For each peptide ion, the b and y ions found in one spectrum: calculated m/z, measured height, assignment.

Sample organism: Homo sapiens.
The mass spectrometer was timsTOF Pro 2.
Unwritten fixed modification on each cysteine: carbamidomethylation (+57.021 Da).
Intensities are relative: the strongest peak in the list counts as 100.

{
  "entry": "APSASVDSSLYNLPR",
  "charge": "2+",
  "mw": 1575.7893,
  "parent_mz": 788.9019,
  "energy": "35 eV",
  "mz": [862.4781,272.1717,1321.6747,628.2937,1078.5051,513.2667,385.2558,715.3257,1250.6376,1064.5371,499.2987,775.4461,1192.5481,802.3577,662.3621,915.4418,949.5101,1305.6321,1163.6055,1408.7067],
  "ab": [100,85,78,73,72,70,68,68,64,59,53,53,53,50,49,49,47,31,27,12],
  "ion": ["y7","y2","y12","b7","b11","b6","y3","b8","y11","y9","y4","y6","b12","b9","y5","b10","y8","b13","y10","y13"]
}

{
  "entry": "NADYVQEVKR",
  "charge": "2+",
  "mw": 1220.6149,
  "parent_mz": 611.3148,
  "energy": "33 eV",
  "mz": [659.3835,758.4519,1036.5422,921.5153,301.1143,402.2823,563.2460,531.3250,303.2139,691.3046,820.3472,464.1776,1107.5793,919.4156,1047.5105],
  "ab": [100,44,39,33,28,20,17,15,15,13,13,12,12,11,7],
  "ion": ["y5","y6","y8","y7","b3","y3","b5","y4","y2","b6","b7","b4","y9","b8","b9"]
}

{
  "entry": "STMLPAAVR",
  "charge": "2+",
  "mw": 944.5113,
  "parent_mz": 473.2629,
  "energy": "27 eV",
  "mz": [513.3143,274.1874,320.1275,433.2115,757.4389,672.3385,626.3984,416.2616],
  "ab": [100,14,11,11,11,10,10,9],
  "ion": ["y5","y2","b3","b4","y7","b7","y6","y4"]
}

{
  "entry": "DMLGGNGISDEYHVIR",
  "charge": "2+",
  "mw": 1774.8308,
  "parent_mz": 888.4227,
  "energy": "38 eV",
  "mz": [524.3303,387.2714,1188.6007,758.3502,1018.4952,931.4632,687.3937,247.0747],
  "ab": [100,55,51,49,42,35,23,12],
  "ion": ["y4","y3","y10","b8","y8","y7","y5","b2"]
}

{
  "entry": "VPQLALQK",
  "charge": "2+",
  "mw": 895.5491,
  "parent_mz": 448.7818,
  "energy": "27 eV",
  "mz": [700.4352,797.4880,275.1714,572.3766,388.2554,622.3923,325.1870,459.2926,509.3082,750.4509],
  "ab": [100,84,27,25,18,18,9,9,7,7],
  "ion": ["y6","y7","y2","y5","y3","b6","b3","y4","b5","b7"]
}

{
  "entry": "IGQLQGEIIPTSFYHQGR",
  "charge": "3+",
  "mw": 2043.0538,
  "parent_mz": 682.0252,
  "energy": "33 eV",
  "mz": [546.7647,1092.5221,540.3140,816.9101,873.4521,597.3355,299.1714,752.8808,660.3212,995.4694,965.9921,726.3781,724.3701,603.3067,232.1404,659.8488,412.2554,360.1990,894.4217,839.4622,497.2579,807.3896,952.5462],
  "ab": [100,100,87,77,58,57,53,52,52,50,47,46,45,44,43,42,40,35,35,28,26,21,11],
  "ion": ["y9(2+)","y9","b5","y14(2+)","y15(2+)","b6","b3","y13(2+)","y5","y8","y17(2+)","b7","y12(2+)","y10(2+)","y2","y11(2+)","b4","y3","y7","b8","y4","y6","b9"]
}

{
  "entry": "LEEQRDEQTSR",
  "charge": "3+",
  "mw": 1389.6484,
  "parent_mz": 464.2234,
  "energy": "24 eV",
  "mz": [639.2895,574.7682,510.2469,620.2998,735.3268,491.2572],
  "ab": [100,81,38,22,16,10],
  "ion": ["y10(2+)","y9(2+)","y8(2+)","y5","y6","y4"]
}

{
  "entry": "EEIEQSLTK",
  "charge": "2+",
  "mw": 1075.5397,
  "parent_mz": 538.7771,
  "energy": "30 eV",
  "mz": [705.3777,576.3351,818.4618,448.2766,930.4415,947.5044,361.2445,248.1605,716.3098,372.1765,259.0925],
  "ab": [100,64,34,33,13,12,12,12,9,8,6],
  "ion": ["y6","y5","y7","y4","b8","y8","y3","y2","b6","b3","b2"]
}

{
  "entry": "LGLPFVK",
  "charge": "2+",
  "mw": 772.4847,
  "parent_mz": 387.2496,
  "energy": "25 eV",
  "mz": [660.4079,490.3024,603.3865,393.2496,246.1812,528.3181],
  "ab": [100,54,28,17,5,3],
  "ion": ["y6","y4","y5","y3","y2","b5"]
}

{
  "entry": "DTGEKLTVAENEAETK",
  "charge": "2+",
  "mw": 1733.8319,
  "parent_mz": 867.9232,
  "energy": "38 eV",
  "mz": [891.4054,448.2402,248.1605,745.3727,531.2409,1332.7006,1091.5215,1204.6056,1287.6063,990.4738,377.2031,820.3683,691.3257,844.4411,915.4782,644.3250],
  "ab": [100,94,85,85,77,68,62,62,59,57,49,49,33,32,30,17],
  "ion": ["y8","y4","y2","b7","b5","y12","y10","y11","b12","y9","y3","y7","y6","b8","b9","b6"]
}

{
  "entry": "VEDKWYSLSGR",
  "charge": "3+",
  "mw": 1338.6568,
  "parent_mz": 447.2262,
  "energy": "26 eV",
  "mz": [519.2885,868.4312,682.3519,658.3195,620.8015,583.2798,498.7667,472.2402,319.1725,556.2802,432.2565,908.4149],
  "ab": [100,90,72,64,55,54,51,44,41,29,29,16],
  "ion": ["y5","y7","y6","b5","y10(2+)","b10(2+)","y8(2+)","b4","y3","y9(2+)","y4","b7"]
}